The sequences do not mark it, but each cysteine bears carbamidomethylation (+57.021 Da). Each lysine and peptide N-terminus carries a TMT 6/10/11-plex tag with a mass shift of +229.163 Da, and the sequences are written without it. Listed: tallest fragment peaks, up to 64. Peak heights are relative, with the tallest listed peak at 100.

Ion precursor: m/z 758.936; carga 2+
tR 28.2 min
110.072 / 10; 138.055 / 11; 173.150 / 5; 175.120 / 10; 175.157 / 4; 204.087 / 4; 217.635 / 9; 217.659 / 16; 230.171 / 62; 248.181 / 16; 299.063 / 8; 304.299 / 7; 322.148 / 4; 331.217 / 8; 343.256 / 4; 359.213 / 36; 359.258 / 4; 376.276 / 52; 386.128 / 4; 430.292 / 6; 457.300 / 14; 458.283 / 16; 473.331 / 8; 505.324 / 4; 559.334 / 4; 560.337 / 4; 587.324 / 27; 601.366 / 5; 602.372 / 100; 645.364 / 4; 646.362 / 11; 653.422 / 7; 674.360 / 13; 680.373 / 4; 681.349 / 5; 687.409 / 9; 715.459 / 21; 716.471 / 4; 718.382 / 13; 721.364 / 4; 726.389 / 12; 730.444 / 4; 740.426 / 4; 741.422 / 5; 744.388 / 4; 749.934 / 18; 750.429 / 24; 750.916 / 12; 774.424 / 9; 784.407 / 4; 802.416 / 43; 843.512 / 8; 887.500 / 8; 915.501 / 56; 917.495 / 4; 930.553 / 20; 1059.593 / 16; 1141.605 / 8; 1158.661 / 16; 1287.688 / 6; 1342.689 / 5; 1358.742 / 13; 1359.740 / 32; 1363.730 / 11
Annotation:
ion	m/z
y1 +K	376.28
y2 +E	505.32
y3 +P	602.37
y4 +L	715.46
y5 +Q	843.51
y6 +S	930.55
y7 +E	1059.59
y8 +V	1158.66
b1 +E	359.21
b2 +V	458.28
b3 +E	587.32
b4 +S	674.36
b5 +Q	802.42
b6 +L	915.50
b8 +PE	1141.61
b5-18	784.41
a1	331.22
a2	430.29
a3	559.33
a4	646.36
a5	774.42
parent-18^2+	749.93
parent-17^2+	750.43
cleaved tag	230.17
Possible peptides: {"EVESQLPEK": 0.99}
Molecular formula: C61[13C]8H115N13[15N]2O22; Calculated mass: 1515.8550 Da; Explained intensity: 65%; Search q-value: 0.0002; Measured neutral mass: 1515.857 Da; Order not shown by the fragments: none

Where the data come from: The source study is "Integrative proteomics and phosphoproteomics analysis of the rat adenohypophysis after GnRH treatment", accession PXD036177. Organism(s): Rattus norvegicus. The sample: material: adenohypophysis; multiplexed conditions: negative control and GnRH (gonadorelin) treated. Proteolysis was carried out with trypsin. Note that the data were acquired on Q Exactive HF with HCD fragmentation.